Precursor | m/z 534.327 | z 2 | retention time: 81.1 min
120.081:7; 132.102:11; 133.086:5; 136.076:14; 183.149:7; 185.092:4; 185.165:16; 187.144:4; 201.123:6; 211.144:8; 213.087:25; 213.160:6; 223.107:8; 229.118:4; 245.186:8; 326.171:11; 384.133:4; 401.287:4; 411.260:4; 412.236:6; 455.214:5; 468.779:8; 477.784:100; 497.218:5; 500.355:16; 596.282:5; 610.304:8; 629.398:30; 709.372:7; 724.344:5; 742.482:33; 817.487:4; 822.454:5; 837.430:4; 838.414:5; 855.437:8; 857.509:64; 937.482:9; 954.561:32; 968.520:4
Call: LPDIEVRLI
Assignment confidence: 99%
Modifications: none; Monoisotopic mass: 1066.6386 Da; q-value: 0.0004; Organism: Homo sapiens; Neutral mass: 1066.639 Da; Residues the ladder does not order: none
Marked peaks: {"y1": 132.102, "a2": 183.149, "int(PD-CO)": 185.092, "int(DI-CO)": 201.123, "b2": 211.144, "int(PD)": 213.087, "int(DI)": 229.118, "y2": 245.186, "b3": 326.171, "y3": 401.287, "b7++": 412.236, "int(PDIE)": 455.214, "b8++": 468.779, "y8++": 477.784, "y4": 500.355, "y5": 629.398, "y6": 742.482, "y7": 857.509, "y8": 954.561}

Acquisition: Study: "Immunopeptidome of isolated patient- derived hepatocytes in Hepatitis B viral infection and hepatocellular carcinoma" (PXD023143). Sample origin: Homo sapiens. Sample details: extract: HLA-I bound peptides (immunoprecipitation). The peptides under study were measured in the absence of a protease digestion step. Fragmentation by HCD; spectra measured on Orbitrap Fusion Lumos.